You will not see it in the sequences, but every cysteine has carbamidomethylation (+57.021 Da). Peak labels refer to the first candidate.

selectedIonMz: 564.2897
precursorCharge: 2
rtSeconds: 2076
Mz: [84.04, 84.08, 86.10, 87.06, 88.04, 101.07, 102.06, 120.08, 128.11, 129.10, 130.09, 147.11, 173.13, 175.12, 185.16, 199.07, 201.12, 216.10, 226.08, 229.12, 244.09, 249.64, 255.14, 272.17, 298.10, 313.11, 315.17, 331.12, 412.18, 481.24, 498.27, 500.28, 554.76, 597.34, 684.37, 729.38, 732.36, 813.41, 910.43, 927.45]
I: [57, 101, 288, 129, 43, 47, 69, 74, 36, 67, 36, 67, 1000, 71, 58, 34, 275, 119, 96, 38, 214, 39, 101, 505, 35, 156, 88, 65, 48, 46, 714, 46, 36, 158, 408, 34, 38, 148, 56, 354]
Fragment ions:
175.12 → y1+ +R
272.17 → y2+ +P
498.27 → y4+ +PE
597.34 → y5+ +V
684.37 → y6+ +S
813.41 → y7+ +E
927.45 → y8+ +N
201.12 → b2+ +SI
315.17 → b3+ +N
255.14 → y2-NH3+
481.24 → y4-NH3+
910.43 → y8-NH3+
173.13 → a2+
216.10 → int. NE-CO
226.08 → int. NE-H2O
244.09 → int. NE
313.11 → int. NES-H2O
331.12 → int. NES
84.04 → immonium E-H2O
86.10 → immonium L/I
87.06 → immonium N
102.06 → immonium E
Top hit: SINESVPEPR - 99%
Formula: C47H78N14O18 | Calculated monoisotopic mass: 1126.5619 Da | Intensity explained: 85% | Bonds covered: 7 of 9 | Taxon: Sparus aurata | Measured neutral mass: 1126.565 Da | Residues whose order the peaks leave open: S1-I2, P7-E8

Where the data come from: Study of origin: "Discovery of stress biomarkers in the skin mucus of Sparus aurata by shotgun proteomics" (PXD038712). The sample is from Sparus aurata. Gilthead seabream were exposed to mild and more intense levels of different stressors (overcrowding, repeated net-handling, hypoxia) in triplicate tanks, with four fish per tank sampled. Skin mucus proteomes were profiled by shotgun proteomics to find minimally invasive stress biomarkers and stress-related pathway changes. Recorded for this sample: material: skin mucus; treatment: hypoxia. The peptides result from digestion with trypsin. Acquired on Q Exactive.